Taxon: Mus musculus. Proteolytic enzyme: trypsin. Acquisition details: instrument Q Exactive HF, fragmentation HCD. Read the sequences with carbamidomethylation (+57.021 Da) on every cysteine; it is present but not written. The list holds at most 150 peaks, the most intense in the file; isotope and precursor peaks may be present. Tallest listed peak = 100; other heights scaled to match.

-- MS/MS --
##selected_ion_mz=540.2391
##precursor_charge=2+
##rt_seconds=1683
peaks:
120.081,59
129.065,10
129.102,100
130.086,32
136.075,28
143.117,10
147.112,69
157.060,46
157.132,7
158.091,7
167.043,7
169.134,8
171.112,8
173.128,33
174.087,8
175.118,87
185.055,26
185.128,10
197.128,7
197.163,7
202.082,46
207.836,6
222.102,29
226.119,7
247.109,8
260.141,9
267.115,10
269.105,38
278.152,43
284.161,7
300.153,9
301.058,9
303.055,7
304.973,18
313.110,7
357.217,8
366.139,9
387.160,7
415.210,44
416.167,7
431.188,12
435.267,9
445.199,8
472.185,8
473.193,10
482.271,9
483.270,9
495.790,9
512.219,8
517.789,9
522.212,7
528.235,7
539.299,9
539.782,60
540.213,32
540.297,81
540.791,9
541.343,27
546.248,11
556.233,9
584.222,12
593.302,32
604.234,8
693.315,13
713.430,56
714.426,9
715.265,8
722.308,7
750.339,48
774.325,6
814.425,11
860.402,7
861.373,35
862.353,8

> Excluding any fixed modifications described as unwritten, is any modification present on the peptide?
No, none.

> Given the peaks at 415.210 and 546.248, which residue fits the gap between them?
They sit 131.038 apart, and that matches methionine (M) (residue mass 131.040).

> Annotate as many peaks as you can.
147.112 → y1
278.152 → y2
415.210 → y3
546.248 → y4
693.315 → y5
750.339 → y6
202.082 → b2
387.160 → b4
129.102 → y1-H2O
130.086 → y1-NH3
260.141 → y2-H2O
861.373 → y7-NH3
431.188 → y7-NH3++
185.055 → b2-NH3
313.110 → b3-NH3
174.087 → a2
473.193 → internal-GFMH
120.081 → imm F

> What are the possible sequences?
SNQGFMHMK
Conf.: confident, 99%

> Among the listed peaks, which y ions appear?
y1, y2, y3, y4, y5 and y6.

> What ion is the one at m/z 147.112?
Peak at m/z 147.112, assigned y1: the last residue (K), charge 1+.